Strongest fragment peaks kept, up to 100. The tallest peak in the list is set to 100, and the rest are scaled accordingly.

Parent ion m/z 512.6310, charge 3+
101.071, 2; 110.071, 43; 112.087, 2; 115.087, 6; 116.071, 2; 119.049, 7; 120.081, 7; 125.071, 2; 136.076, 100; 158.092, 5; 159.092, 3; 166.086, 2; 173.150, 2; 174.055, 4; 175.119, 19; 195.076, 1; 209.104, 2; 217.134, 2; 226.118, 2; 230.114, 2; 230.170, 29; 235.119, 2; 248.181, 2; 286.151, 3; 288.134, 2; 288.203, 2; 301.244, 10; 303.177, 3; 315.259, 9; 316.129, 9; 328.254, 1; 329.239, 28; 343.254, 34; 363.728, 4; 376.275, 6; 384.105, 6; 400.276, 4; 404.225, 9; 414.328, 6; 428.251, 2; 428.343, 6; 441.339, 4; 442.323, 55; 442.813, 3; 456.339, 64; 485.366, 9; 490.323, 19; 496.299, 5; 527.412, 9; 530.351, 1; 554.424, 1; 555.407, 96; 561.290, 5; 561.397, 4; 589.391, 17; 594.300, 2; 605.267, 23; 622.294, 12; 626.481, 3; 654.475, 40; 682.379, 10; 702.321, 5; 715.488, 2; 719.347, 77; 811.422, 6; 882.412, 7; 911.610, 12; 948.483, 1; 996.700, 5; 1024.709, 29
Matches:
#1 [+229.1629]-LLVHQRM[+15.9949]HTR, probability 85%
Calculated mass: 1534.8717 Da
Share of listed intensity explained: 35%
Order not fixed by the main ion series: H4-T9
Annotated peaks:
m/z 175.119: y_1
m/z 343.254: b_1
m/z 456.339: b_2
m/z 555.407: b_3
m/z 158.092: y_1-NH3
m/z 315.259: a_1
m/z 428.343: a_2
m/z 527.412: a_3
m/z 101.071: immonium Q
m/z 110.071: immonium H
m/z 112.087: immonium R-NH3
m/z 230.170: whole tag

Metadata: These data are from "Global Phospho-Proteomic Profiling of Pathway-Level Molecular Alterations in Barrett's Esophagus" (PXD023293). The sample was obtained from Homo sapiens. Proteins were proteolysed with trypsin. Data acquired on Q Exactive HF-X. Peaks come from MaxQuant's processed lists, in which most multiply charged fragments are given as 1+.